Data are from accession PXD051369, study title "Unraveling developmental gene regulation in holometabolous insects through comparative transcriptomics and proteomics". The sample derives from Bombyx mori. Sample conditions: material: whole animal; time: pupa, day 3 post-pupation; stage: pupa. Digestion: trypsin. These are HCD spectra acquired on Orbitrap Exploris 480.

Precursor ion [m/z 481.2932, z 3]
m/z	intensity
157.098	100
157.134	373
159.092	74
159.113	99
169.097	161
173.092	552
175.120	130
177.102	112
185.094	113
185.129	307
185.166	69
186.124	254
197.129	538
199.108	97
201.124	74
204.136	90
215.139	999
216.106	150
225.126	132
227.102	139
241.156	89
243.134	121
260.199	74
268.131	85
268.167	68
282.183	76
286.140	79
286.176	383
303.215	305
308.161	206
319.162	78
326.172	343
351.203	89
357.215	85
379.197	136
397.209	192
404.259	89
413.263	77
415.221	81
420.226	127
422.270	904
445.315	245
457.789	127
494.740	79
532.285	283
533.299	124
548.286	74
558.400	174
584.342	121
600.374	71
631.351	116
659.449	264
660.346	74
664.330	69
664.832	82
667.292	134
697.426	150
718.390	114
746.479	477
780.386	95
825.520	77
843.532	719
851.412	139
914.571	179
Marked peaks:
* 215.14 = a2
* 422.27 = y7++
* 843.53 = y7
* 173.09 = int. TA
* 746.48 = y6
* 286.18 = int. ITA
* 157.13 = int. AL-CO
* 326.17 = b3-H2O
* 185.13 = int. AL
* 659.45 = y5
* 445.32 = y3
* 397.21 = b4-H2O
* 914.57 = y8
* 558.40 = y4
* 169.10 = int. AP
* 697.43 = int. PSTIK(+57.02)I
* 225.13 = b2-H2O
* 457.79 = y8++
* 243.13 = b2
* 584.34 = int. PSTIK(+57.02)
* 185.09 = int. PS
* 157.10 = int. PS-CO
* 268.13 = int. PST-H2O
* 357.22 = int. TALA
* 415.22 = b4
* 286.14 = int. PST
* 413.26 = y7-H2O++
* 825.52 = y7-H2O
* 282.18 = int. LAP
* 260.20 = y2
* 600.37 = y11++
* 268.17 = int. ITA-H2O
Candidate: EITALAPSTIK(+57.02)IK
Match probability: 70%